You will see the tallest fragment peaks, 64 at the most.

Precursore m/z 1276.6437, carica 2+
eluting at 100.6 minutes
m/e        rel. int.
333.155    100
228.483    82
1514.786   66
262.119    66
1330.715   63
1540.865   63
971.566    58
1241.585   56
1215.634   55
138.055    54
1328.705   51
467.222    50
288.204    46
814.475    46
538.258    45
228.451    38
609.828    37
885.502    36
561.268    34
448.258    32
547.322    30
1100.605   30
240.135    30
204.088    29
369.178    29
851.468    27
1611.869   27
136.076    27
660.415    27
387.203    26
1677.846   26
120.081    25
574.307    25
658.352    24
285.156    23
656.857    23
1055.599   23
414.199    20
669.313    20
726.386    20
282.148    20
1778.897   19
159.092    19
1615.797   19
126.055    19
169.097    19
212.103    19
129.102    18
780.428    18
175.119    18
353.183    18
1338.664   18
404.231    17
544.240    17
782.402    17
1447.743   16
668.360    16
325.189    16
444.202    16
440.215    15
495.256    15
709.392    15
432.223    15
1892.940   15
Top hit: FNAVEVNTYWIDEPDVLVMAVK
Match confidence: 99%
Molecular formula: C118H178N26O35S | Monoisotopic mass: 2551.2669 Da | Cleavages seen: 15 of 21 | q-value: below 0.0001 | Protein's organism: Homo sapiens | Measured neutral mass: 2551.273 Da | Residues whose order the peaks leave open: F1-N2, P14-V16, M19-K22
Peak annotations:
120.081 → immonium F
129.102 → y1-H2O
136.076 → immonium Y
159.092 → immonium W
262.119 → b2
285.156 → NAV internal
333.155 → b3
404.231 → a4
414.199 → NAVE internal
432.223 → b4
448.258 → y4
544.240 → b5-NH3
547.322 → y5
561.268 → b5
660.415 → y6
971.566 → y9
1100.605 → y10
1215.634 → y11
1328.705 → y12
1514.786 → y13
1677.846 → y14
1778.897 → y15
1892.940 → y16

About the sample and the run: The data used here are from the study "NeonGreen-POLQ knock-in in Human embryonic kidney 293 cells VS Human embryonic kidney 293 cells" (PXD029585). Sample: Homo sapiens. Sample conditions: strain: HEK-293T; material: nuclear extract; extract: mNeonGreen-Trap immunoprecipitation. The protease here was trypsin. Measured on Orbitrap Exploris 480 (HCD).